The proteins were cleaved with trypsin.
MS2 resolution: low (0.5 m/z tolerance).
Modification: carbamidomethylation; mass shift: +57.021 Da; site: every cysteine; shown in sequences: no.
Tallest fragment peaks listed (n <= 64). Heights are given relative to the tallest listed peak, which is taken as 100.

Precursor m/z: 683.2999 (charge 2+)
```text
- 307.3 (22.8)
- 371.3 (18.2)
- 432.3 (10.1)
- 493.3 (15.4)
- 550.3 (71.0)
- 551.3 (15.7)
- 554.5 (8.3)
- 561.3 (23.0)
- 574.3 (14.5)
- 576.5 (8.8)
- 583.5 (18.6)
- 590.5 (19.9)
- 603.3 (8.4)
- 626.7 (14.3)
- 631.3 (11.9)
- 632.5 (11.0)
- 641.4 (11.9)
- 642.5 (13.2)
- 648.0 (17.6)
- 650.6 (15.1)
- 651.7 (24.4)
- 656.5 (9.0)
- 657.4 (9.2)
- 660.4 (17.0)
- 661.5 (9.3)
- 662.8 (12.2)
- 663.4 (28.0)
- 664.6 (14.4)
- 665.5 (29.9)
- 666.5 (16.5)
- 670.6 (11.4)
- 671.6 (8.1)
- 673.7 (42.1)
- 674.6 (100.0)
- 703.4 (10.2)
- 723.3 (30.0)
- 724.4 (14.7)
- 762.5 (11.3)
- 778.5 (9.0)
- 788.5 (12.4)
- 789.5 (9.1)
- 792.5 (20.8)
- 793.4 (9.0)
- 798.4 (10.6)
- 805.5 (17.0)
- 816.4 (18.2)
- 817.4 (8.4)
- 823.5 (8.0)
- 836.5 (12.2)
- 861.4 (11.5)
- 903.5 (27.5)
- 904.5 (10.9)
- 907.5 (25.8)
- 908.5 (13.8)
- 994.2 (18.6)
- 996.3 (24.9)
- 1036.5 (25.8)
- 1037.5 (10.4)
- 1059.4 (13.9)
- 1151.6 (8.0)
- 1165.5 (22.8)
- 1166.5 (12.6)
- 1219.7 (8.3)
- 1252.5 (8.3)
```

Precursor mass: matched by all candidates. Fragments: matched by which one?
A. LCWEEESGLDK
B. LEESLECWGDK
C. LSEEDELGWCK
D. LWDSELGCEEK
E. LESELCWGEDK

Pick C, LSEEDELGWCK.

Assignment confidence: secure, 99%
Marked peaks: 307.3 = y2+, 493.3 = y3+, 550.3 = y4+, 663.4 = y5+, 792.5 = y6+, 907.5 = y7+, 1036.5 = y8+, 1165.5 = y9+, 583.5 = y9++, 1252.5 = y10+, 574.3 = b5+, 703.4 = b6+, 816.4 = b7+, 1059.4 = b9+, 1219.7 = b10+, 798.4 = b7-H2O+, 674.6 = precursor-H2O++, 551.3 = y4+ 13C, 664.6 = y5+ 13C, 793.4 = y6+ 13C, 817.4 = b7+ 13C, 908.5 = y7+ 13C, 1037.5 = y8+ 13C, 1166.5 = y9+ 13C